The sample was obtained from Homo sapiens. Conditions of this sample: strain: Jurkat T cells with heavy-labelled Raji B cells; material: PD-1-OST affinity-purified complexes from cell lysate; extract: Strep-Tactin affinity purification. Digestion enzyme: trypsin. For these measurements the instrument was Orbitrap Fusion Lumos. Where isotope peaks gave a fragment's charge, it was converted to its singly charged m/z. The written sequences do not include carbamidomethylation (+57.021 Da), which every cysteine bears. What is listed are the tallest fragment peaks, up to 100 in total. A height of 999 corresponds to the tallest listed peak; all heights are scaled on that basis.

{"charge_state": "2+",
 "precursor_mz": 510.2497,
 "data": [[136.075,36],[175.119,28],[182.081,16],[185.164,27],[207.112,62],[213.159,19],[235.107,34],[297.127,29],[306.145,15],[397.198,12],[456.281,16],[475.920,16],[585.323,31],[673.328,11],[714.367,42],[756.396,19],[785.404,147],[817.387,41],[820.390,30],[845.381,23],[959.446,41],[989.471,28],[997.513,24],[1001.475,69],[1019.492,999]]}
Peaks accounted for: 136.075 is immonium Y; 207.112 is a2; 235.107 is b2; 306.145 is b3; 456.281 is y4; 585.323 is y5; 714.367 is y6; 785.404 is y7
Candidate: AYAEELASR(+10)
Assignment confidence: 0.90
Precursor mass error: -10.8 ppm; Explained intensity: 21%; Bond coverage: 4 of 8; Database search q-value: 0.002; Organism: Homo sapiens; Order not fixed by the main ion series: A1-Y2, L6-R9